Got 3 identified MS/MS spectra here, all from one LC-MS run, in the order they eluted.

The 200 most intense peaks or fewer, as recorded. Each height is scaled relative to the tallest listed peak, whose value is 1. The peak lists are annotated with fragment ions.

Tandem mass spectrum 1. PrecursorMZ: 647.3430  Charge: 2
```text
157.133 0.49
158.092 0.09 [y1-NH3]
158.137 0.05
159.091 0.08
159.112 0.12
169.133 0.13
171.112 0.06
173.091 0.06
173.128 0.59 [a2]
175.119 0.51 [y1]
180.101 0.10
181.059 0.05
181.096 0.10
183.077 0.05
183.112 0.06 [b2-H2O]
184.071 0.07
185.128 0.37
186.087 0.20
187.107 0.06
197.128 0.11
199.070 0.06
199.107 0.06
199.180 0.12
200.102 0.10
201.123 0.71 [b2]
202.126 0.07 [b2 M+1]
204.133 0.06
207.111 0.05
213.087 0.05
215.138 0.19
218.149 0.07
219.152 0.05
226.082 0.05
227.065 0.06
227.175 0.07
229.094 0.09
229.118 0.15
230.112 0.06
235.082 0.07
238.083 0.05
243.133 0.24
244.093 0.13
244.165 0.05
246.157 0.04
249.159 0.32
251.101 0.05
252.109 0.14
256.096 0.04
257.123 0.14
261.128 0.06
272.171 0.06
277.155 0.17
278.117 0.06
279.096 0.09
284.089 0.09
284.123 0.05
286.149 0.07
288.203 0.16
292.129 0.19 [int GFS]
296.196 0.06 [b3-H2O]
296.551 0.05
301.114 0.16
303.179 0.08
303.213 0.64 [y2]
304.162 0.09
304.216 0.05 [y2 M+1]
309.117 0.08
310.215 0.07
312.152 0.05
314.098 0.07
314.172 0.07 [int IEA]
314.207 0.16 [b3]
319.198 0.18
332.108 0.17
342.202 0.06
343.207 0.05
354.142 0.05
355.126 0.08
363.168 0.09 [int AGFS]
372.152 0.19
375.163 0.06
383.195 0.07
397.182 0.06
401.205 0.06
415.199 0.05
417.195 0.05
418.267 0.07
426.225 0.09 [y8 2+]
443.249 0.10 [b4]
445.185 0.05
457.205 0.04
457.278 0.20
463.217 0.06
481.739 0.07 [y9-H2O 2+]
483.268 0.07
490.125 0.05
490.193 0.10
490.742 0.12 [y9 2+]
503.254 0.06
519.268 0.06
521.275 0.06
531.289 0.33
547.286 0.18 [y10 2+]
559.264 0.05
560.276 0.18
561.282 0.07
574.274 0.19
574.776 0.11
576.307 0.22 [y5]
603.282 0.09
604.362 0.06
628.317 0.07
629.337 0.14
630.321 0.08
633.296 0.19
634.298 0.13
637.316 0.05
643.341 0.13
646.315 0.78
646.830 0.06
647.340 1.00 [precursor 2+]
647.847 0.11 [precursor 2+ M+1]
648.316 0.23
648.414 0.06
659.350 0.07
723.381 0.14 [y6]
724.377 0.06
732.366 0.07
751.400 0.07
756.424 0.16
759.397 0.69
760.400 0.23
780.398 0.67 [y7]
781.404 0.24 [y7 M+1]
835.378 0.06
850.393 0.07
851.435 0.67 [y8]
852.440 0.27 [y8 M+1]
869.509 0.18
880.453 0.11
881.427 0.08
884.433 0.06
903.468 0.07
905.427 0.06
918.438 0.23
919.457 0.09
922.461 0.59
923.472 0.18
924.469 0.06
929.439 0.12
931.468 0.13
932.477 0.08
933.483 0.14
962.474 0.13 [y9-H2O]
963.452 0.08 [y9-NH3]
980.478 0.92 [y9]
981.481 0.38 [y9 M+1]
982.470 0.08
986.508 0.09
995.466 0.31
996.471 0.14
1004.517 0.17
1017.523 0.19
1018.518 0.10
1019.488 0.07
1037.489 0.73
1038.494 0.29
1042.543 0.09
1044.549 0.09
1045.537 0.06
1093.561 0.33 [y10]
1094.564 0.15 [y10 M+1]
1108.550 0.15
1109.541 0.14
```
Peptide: SLIEAGFSADKR 99%
Likely also present: AGQDYLDNELR, charge 2, m/z 647.31; its peaks: 257.123 [b3]; 288.203 [y2]; 372.152 [b4]; 531.289 [y4]; 646.315 [y5]; 759.397 [y6]; 922.461 [y7]; 1037.489 [y8]

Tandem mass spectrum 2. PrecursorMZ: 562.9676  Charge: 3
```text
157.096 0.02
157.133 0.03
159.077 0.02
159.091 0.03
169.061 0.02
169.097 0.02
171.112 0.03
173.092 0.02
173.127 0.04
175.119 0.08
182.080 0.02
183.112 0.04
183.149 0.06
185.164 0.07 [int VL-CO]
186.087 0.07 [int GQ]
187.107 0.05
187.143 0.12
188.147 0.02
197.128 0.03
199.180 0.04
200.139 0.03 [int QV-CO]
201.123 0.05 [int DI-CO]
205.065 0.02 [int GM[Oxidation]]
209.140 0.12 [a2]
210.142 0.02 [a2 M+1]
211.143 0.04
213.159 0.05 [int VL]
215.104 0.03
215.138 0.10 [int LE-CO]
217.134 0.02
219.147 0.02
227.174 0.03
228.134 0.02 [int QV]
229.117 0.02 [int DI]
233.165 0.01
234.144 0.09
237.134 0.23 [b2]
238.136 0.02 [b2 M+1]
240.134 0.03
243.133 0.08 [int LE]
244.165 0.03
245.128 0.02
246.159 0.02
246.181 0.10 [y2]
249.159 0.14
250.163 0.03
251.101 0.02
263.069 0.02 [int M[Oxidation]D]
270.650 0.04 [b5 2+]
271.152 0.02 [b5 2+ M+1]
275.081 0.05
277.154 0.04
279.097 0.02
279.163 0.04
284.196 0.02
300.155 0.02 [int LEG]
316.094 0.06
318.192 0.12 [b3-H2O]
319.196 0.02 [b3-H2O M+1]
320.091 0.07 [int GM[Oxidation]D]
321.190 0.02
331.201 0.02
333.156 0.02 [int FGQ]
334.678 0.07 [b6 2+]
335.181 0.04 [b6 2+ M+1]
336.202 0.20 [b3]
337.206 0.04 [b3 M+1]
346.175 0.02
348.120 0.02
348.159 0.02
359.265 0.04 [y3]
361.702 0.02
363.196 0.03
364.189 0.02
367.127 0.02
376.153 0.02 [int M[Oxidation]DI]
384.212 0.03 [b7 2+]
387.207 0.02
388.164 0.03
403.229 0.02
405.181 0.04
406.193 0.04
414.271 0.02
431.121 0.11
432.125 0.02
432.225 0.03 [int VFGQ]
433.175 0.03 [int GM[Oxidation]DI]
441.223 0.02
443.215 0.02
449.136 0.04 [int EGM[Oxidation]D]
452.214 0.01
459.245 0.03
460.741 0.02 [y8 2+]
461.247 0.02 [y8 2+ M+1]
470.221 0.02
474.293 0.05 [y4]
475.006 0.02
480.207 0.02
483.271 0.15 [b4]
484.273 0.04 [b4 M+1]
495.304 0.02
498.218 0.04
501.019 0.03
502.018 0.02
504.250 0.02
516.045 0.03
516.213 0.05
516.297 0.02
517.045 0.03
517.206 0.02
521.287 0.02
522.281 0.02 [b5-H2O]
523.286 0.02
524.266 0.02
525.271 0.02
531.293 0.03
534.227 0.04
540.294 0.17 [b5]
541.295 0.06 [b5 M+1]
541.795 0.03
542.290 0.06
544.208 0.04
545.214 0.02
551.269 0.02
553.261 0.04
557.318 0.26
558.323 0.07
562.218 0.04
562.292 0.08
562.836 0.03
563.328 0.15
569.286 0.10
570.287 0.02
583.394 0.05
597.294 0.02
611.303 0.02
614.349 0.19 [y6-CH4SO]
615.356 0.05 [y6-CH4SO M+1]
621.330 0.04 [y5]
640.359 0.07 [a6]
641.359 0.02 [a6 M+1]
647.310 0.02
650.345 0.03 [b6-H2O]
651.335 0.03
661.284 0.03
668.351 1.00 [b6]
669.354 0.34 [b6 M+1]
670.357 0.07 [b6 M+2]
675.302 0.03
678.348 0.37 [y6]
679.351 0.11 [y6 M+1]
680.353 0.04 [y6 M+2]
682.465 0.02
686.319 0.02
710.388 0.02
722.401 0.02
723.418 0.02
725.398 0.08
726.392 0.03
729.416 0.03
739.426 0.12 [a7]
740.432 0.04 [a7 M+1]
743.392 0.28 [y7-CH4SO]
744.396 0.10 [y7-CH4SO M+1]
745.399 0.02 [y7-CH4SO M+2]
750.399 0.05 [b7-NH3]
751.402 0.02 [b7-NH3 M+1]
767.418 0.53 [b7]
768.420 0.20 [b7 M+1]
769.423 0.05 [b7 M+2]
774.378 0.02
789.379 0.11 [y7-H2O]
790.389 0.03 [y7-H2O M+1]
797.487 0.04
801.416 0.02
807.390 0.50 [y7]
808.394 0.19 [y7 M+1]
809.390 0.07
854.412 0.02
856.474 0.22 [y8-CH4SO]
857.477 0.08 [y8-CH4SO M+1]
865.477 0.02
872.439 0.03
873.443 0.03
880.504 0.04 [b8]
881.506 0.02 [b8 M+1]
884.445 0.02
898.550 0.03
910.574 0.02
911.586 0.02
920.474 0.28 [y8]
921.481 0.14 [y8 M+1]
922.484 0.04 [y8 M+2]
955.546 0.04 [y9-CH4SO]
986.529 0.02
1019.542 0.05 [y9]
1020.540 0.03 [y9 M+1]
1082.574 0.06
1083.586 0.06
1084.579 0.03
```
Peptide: HVVFGQVLEGM[Oxidation]DIVK 95%

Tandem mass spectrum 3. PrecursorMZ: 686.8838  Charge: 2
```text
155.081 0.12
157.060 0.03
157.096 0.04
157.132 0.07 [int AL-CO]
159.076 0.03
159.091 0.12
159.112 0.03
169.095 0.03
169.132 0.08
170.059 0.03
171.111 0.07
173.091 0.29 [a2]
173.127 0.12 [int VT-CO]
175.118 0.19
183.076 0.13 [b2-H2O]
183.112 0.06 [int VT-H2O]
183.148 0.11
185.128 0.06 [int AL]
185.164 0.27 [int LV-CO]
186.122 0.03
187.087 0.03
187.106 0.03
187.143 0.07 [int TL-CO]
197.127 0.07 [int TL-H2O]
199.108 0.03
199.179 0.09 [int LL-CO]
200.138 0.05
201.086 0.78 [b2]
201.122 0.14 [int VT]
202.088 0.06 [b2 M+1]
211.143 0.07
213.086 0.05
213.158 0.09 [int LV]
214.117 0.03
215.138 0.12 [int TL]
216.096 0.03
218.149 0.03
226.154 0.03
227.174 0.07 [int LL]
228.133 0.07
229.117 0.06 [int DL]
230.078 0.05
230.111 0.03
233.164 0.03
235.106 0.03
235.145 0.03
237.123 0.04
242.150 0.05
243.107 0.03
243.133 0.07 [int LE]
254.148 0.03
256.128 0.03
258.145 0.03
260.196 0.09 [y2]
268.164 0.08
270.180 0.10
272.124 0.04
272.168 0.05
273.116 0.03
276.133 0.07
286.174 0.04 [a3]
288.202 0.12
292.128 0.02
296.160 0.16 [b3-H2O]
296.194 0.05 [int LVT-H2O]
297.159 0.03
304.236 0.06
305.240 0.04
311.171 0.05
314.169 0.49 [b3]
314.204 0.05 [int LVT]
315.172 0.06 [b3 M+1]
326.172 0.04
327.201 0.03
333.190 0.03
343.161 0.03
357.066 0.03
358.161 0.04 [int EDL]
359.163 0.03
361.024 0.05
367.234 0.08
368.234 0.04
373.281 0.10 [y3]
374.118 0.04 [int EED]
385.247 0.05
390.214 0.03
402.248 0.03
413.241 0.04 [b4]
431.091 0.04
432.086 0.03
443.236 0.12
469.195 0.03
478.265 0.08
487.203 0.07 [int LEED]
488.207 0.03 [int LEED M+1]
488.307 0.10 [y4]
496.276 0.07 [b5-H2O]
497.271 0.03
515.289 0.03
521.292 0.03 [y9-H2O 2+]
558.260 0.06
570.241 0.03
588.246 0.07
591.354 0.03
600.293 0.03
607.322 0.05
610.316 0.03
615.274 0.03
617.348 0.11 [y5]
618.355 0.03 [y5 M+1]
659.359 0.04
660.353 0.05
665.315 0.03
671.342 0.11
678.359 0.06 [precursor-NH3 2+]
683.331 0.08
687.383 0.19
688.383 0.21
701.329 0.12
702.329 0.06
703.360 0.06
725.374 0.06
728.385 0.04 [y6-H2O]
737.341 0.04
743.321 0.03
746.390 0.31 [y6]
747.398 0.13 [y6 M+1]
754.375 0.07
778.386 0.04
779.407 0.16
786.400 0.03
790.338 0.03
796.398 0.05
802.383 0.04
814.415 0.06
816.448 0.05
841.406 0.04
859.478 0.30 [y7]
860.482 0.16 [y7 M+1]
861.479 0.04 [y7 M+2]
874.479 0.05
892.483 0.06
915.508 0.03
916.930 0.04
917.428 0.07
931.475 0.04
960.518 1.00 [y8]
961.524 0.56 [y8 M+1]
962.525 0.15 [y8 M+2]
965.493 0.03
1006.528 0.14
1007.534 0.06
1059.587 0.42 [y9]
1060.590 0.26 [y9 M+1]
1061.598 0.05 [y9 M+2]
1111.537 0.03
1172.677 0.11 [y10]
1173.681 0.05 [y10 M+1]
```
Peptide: EALVTLEEDLLK 99%

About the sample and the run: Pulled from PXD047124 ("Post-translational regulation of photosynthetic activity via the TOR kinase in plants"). The biological material was derived from Nicotiana benthamiana. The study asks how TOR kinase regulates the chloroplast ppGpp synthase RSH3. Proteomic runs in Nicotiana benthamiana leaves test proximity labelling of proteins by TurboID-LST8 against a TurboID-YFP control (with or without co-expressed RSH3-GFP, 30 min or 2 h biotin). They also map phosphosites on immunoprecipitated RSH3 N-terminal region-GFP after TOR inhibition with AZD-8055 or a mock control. Sample conditions: material: leaf; treatment: biotin labelling; time: 30 min; extract: streptavidin enrichment of biotinylated proteins. Digested with trypsin. Mass spectrometer: Q Exactive. Fragmentation method: HCD.